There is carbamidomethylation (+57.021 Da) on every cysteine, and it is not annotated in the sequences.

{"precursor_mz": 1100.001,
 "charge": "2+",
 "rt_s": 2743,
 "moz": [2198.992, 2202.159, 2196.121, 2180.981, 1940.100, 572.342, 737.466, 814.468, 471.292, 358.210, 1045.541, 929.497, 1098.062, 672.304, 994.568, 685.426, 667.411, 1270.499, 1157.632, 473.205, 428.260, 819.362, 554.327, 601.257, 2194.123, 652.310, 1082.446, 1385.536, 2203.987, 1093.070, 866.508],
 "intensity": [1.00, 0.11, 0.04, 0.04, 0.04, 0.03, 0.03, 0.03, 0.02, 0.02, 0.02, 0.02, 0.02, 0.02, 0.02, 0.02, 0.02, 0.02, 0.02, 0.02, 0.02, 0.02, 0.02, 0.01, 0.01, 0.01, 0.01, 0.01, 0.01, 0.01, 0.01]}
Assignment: FPILTIEDGMAEDDFDGWK
Posterior probability: 0.90
Other contenders: none found
Mods: none
Elemental formula: C100H143N21O33S
Calculated monoisotopic mass: 2197.9878 Da
Matched intensity: 72%
Protein: Enolase (eno, B8GW68)
Taxon: Caulobacter vibrioides
Stretches of unproven order: F1-I3, G9-M10, A11-D14, F15-K19
Explained peaks: b3 = 358.210, b4 = 471.292, b5-H2O = 554.327, b5 = 572.342, y5 = 652.310, b6-H2O = 667.411, b6 = 685.426, b7 = 814.468, b8 = 929.497, y9 = 1082.446, y11 = 1270.499, y12 = 1385.536, precursor = 2198.992

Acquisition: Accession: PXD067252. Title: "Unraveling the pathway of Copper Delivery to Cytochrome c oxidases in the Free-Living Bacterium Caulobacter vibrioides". Source species: Caulobacter vibrioides NA1000. The peptides result from digestion with trypsin. Analysis was carried out on timsTOF Pro.